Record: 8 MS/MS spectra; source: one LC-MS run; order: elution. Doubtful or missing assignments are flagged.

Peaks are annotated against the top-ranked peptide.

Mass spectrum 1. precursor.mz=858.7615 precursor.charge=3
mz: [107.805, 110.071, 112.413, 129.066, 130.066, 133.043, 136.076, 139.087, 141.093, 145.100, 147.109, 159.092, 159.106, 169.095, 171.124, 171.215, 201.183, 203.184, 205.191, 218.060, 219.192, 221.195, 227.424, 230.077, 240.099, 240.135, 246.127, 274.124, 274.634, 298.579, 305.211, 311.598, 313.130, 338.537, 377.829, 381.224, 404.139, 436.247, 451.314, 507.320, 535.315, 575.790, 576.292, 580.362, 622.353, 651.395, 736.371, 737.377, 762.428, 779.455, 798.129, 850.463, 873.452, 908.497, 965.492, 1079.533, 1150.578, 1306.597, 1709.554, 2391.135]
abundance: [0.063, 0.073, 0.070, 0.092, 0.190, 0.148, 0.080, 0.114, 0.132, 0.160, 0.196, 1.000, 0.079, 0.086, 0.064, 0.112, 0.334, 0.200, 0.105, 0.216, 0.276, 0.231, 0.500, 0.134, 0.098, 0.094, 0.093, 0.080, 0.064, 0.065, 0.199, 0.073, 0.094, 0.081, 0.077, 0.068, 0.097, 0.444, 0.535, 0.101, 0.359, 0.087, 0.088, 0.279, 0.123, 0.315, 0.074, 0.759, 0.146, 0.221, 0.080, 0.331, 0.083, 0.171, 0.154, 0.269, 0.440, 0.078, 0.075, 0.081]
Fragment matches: 451.31 [y1 +K(+304.21)]; 580.36 [y2 +E]; 651.40 [y3 +A]; 779.46 [y4 +Q]; 908.50 [y5 +E]; 436.25 [b1 +(+304.21)-M]; 535.32 [b2 +V]; 622.35 [b3 +S]; 737.38 [b4 +D]; 850.46 [b5 +I]; 965.49 [b6 +N(+0.98)]; 1079.53 [b7 +N]; 1150.58 [b8 +A]; 762.43 [y4-NH3]; 381.22 [y4-H2O++]; 507.32 [a2]; 218.06 [int GC(+57.02)]; 230.08 [int N(+0.98)N]; 404.14 [int WGC(+57.02)]; 133.04 [imm. C(cam)]; 159.09 [imm. W]; 305.21 [cleaved tag]
Sequence: (+304.21)-MVSDIN(+0.98)NAWGC(+57.02)LEQAEK(+304.21)
How sure: 0.98
Chemical formula: C96[13C]14H176N28[15N]2O36S2; Mass error: -3.4 ppm; Bonds covered: 13 of 16

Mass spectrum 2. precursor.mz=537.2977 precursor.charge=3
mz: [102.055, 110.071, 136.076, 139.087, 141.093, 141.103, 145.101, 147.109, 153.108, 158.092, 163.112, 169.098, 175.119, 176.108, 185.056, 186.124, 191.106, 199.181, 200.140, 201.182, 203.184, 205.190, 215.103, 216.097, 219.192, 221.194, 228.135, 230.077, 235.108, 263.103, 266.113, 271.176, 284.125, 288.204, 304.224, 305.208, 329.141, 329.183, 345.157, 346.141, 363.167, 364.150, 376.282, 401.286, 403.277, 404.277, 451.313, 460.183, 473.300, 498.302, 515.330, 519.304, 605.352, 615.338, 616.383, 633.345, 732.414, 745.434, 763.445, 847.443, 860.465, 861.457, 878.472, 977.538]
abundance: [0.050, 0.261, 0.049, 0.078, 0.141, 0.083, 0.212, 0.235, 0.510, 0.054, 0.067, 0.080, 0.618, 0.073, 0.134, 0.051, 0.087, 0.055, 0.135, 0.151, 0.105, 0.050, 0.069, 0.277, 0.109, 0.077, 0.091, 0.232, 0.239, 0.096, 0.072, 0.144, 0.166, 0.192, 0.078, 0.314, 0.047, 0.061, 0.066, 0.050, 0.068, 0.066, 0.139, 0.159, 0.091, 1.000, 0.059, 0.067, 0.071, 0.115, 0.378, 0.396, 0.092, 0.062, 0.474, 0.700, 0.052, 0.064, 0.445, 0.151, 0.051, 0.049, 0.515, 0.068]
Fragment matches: 175.12 [y1 +R]; 288.20 [y2 +I]; 401.29 [y3 +I]; 515.33 [y4 +N]; 616.38 [y5 +T]; 763.45 [y6 +F]; 878.47 [y7 +D]; 977.54 [y8 +V]; 404.28 [b1 +(+304.21)-V]; 519.30 [b2 +N(+0.98)]; 633.35 [b3 +N]; 732.41 [b4 +V]; 847.44 [b5 +D]; 158.09 [y1-NH3]; 271.18 [y2-NH3]; 498.30 [y4-NH3]; 745.43 [y6-H2O]; 860.47 [y7-H2O]; 861.46 [y7-NH3]; 615.34 [b3-H2O]; 376.28 [a1]; 605.35 [a3]; 200.14 [int NI-CO]; 215.10 [int VD]; 216.10 [int TN]; 228.14 [int NI]; 230.08 [int N(+0.98)N]; 235.11 [int DF-CO]; 263.10 [int DF]; 329.18 [int TNI]; 345.16 [int FTN-H2O]; 346.14 [int DFT-H2O]; 363.17 [int FTN]; 364.15 [int DFT]
Sequence: (+304.21)-VN(+0.98)NVDFTNIIR
How sure: 0.98
Chemical formula: C64[13C]7H116N19[15N]O22; Mass error: -4.1 ppm; Bonds covered: 10 of 10

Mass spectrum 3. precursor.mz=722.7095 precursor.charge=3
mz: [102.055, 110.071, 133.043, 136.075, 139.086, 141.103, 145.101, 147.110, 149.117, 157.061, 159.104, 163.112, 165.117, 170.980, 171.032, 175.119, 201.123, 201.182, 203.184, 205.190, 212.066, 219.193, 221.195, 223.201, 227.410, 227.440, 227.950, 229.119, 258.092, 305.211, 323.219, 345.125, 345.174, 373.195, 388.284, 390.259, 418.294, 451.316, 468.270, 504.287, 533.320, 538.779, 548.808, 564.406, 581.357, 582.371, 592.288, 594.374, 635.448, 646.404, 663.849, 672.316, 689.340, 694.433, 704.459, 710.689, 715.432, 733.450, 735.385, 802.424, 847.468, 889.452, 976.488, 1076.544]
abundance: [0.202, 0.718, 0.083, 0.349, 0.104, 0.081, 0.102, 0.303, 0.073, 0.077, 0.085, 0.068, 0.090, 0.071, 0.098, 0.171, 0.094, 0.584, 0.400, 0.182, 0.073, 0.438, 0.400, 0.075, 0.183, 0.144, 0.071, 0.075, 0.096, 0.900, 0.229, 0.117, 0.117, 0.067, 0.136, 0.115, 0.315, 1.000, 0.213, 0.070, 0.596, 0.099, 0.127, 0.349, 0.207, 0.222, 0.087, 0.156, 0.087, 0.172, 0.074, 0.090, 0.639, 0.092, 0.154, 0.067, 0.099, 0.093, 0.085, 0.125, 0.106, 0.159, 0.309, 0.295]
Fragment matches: 175.12 [y1 +R]; 592.29 [y5]; 689.34 [y6 +P]; 345.17 [y6++]; 802.42 [y7 +L]; 889.45 [y8 +S]; 976.49 [y9 +S]; 418.29 [b1 +(+304.21)-L]; 533.32 [b2 +D]; 646.40 [b3 +L]; 733.45 [b4 +S]; 847.47 [b5 +N]; 1076.54 [b7 +ND]; 672.32 [y6-NH3]; 715.43 [b4-H2O]; 345.13 [int PC(+57.02)S]; 133.04 [imm. C(cam)]; 305.21 [cleaved tag]
Sequence: (+304.21)-LDLSNNDISSLPC(+57.02)SLGR at M+1
How sure: 0.99
Chemical formula: C83[13C]7H153N26[15N]O32S; Bonds covered: 12 of 16

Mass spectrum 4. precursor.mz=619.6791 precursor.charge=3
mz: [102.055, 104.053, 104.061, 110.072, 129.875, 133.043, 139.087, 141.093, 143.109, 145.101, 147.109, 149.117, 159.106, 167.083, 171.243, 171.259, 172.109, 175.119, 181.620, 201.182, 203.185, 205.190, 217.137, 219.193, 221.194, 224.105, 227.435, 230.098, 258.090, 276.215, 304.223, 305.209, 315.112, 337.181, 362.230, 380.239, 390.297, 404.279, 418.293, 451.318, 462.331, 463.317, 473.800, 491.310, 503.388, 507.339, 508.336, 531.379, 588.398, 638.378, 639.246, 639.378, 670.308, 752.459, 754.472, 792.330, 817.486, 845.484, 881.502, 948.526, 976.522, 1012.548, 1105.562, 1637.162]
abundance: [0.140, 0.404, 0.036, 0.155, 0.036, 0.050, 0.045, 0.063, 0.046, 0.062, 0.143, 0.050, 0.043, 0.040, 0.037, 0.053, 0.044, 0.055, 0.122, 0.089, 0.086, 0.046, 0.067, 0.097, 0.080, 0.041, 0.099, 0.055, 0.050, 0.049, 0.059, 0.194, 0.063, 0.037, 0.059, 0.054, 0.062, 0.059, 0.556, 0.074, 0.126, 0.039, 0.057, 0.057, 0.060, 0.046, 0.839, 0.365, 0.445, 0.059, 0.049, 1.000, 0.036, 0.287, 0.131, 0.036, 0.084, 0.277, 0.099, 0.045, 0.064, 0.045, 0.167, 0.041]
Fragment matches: 451.32 [y1 +K(+304.21)]; 639.38 [y2 +M(+57.02)]; 752.46 [y3 +I]; 881.50 [y4 +E]; 1012.55 [y5 +M]; 418.29 [b1 +(+304.21)-L]; 531.38 [b2 +L]; 588.40 [b3 +G]; 845.48 [b5 +PC(+57.02)]; 976.52 [b6 +M]; 1105.56 [b7 +E]; 390.30 [a1]; 503.39 [a2]; 817.49 [a5]; 948.53 [a6]; 258.09 [int PC(+57.02)]; 315.11 [int GPC(+57.02)]; 102.06 [imm. E]; 104.05 [imm. M]; 133.04 [imm. C(cam)]; 305.21 [cleaved tag]
Sequence: (+304.21)-LLGPC(+57.02)MEIM(+57.02)K(+304.21)
How sure: 0.90
Chemical formula: C67[13C]14H141N19[15N]2O21S3; Mass error: -1.5 ppm; Bonds covered: 8 of 9

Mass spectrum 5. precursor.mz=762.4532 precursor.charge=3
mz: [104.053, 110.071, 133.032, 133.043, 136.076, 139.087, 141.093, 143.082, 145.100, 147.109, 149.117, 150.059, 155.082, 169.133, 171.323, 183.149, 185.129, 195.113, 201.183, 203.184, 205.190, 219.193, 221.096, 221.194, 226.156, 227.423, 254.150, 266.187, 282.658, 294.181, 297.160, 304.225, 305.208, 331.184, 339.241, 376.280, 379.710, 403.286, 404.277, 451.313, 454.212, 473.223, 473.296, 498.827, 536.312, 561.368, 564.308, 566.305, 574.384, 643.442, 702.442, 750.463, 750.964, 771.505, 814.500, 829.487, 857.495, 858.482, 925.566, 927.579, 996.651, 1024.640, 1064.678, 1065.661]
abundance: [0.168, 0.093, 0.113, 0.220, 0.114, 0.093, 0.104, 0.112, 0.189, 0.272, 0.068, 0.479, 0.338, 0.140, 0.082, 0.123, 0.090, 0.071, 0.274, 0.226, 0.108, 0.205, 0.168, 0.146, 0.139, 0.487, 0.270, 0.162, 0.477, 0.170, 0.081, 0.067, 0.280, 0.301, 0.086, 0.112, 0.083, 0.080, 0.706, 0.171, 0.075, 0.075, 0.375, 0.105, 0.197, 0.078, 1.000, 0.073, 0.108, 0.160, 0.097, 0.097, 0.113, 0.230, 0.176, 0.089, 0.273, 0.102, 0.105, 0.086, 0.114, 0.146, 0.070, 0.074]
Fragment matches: 150.06 [y1 +M]; 221.10 [y2 +A]; 404.28 [b1 +(+304.21)-V]; 564.31 [b2 +C(+57.02)]; 857.50 [b5 +PPV]; 750.46 [b8++ +PIK(+304.21)]; 814.50 [b9++ +Q]; 376.28 [a1]; 536.31 [a2]; 829.49 [a5]; 254.15 [int PGV]; 294.18 [int PPV]; 454.21 [int C(+57.02)PPV]; 643.44 [int PIK(+304.21)]; 771.51 [int PIK(+304.21)Q]; 104.05 [imm. M]; 133.04 [imm. C(cam)]; 750.96 [b8++ isotope]
Sequence: (+304.21)-VC(+57.02)PPVPIK(+304.21)QPGVIAAM
How sure: 0.75

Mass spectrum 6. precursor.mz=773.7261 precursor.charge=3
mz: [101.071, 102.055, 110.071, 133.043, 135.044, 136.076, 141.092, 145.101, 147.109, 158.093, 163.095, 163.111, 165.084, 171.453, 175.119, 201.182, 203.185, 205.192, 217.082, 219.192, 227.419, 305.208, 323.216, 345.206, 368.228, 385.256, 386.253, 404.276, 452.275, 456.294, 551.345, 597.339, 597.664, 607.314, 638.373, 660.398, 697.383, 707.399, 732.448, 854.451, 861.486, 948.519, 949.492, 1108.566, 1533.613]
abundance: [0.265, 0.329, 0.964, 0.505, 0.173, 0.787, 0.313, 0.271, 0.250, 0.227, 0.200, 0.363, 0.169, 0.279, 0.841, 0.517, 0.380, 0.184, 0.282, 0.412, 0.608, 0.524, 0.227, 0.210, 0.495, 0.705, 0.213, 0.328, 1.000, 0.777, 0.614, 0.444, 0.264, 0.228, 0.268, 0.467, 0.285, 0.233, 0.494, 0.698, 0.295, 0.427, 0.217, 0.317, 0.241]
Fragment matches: 175.12 [y1 +R]; 385.26 [y3 +PL]; 456.29 [y4 +A]; 732.45 [y6 +YL]; 861.49 [y7 +E]; 948.52 [y8 +S]; 1108.57 [y9 +C(+57.02)]; 452.28 [b1 +(+304.21)-F]; 551.35 [b2 +V]; 638.37 [b3 +S]; 854.45 [b5 +SE]; 158.09 [y1-NH3]; 368.23 [y3-NH3]; 707.40 [b4-H2O]; 217.08 [int SE]; 102.06 [imm. E]; 133.04 [imm. C(cam)]; 136.08 [imm. Y]
Sequence: (+304.21)-FVSSELDGAC(+57.02)SEYLAPLR at M+1
How sure: 0.99
Chemical formula: C95[13C]7H160N25[15N]O33S; Bonds covered: 11 of 17

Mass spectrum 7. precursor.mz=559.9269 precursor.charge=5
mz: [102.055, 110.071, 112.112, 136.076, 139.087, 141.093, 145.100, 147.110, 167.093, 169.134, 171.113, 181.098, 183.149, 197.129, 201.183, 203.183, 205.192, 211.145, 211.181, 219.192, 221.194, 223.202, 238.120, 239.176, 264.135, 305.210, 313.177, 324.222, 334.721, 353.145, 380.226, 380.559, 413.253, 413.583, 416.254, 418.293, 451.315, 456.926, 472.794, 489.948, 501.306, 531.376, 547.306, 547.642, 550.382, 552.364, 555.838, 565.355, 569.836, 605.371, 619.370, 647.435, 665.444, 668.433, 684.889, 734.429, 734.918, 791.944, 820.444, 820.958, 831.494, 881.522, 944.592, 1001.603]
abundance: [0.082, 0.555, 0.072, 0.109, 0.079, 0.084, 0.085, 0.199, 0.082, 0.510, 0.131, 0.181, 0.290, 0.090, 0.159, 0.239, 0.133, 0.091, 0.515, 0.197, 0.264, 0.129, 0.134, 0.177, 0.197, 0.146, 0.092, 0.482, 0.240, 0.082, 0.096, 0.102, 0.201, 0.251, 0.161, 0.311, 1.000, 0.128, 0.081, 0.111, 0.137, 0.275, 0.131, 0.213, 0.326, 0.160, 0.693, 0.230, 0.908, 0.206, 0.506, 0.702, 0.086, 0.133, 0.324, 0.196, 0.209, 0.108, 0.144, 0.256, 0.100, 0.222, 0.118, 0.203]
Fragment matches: 451.32 [y1 +K(+304.21)]; 550.38 [y2 +V]; 647.44 [y3 +P]; 324.22 [y3++]; 418.29 [b1 +(+304.21)-L]; 531.38 [b2 +L]; 668.43 [b3 +H]; 334.72 [b3++]; 831.49 [b4 +Y]; 416.25 [b4++]; 944.59 [b5 +L]; 472.79 [b5++]; 1001.60 [b6 +G]; 501.31 [b6++]; 569.84 [b7++ +H]; 380.23 [b7+++]; 619.37 [b8++ +V]; 413.25 [b8+++]; 684.89 [b9++ +M]; 456.93 [b9+++]; 734.43 [b10++ +V]; 489.95 [b10+++]; 791.94 [b11++ +N(+0.98)]; 820.44 [b12++ +G]; 547.31 [b12+++]; 820.96 [y13-NH3++]; 169.13 [int PV-CO]; 171.11 [int LG]; 183.15 [int PI-CO]; 197.13 [int PV]; 211.15 [int PI]; 110.07 [imm. H]; 136.08 [imm. Y]; 305.21 [cleaved tag]; 380.56 [b7+++ isotope]; 547.64 [b12+++ isotope]
Sequence: (+304.21)-LLHYLGHVMVN(+0.98)GPTTPIPVK(+304.21)
How sure: 0.90
Chemical formula: C116[13C]14H211N31[15N]2O32S; Mass error: -1.7 ppm; Bonds covered: 15 of 19

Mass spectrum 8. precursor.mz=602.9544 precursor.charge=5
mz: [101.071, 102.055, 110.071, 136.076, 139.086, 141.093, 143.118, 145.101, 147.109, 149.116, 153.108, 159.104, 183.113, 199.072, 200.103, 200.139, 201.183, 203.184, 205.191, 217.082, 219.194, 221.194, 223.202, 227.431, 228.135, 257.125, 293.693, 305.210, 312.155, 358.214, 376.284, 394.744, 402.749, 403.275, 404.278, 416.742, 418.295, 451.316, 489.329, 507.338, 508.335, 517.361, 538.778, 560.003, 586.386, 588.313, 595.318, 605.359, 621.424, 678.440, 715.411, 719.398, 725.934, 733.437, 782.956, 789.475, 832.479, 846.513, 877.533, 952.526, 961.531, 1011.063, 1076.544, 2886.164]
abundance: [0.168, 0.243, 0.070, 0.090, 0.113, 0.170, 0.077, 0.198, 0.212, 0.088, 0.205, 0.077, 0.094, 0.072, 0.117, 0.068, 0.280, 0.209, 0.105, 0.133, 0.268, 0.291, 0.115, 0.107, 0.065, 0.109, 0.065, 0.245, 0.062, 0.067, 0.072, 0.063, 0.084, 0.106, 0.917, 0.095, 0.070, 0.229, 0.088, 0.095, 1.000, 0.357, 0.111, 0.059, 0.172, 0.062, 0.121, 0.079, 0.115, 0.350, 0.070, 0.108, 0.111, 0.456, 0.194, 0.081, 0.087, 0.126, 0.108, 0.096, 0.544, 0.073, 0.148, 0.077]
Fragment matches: 451.32 [y1 +K(+304.21)]; 508.34 [y2 +G]; 621.42 [y3 +I]; 678.44 [y4 +G]; 877.53 [y6 +AQ]; 404.28 [b1 +(+304.21)-V]; 517.36 [b2 +I]; 733.44 [b4 +SE]; 846.51 [b5 +L]; 725.93 [b8++ +N(+0.98)GK(+304.21)]; 782.96 [b9++ +N]; 961.53 [b12++ +IED]; 1011.06 [b13++ +V]; 789.48 [y5-NH3]; 715.41 [y11-NH3++]; 586.39 [b3-H2O]; 952.53 [b12-H2O++]; 376.28 [a1]; 199.07 [int SE-H2O]; 200.10 [int AQ]; 217.08 [int SE]; 719.40 [int N(+0.98)GK(+304.21)N]; 101.07 [imm. Q]; 102.06 [imm. E]; 305.21 [cleaved tag]
Sequence: (+304.21)-VISELN(+0.98)GK(+304.21)NIEDVIAQGIGK(+304.21)
How sure: 0.70
Also possible: (+304.21)-VISELNGK(+304.21)N(+0.98)IEDVIAQGIGK(+304.21) 0.10
These differ only in where the modification sits.

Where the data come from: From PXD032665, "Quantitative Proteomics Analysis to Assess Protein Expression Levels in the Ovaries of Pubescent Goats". Sample from Capra hircus. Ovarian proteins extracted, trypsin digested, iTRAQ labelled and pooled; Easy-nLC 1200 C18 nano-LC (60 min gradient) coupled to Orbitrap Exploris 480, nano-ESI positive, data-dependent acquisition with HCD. Sample details: strain: Anhui white goat; material: ovary; itraq mix: prepubertal and pubertal ovaries. The digest was prepared with trypsin.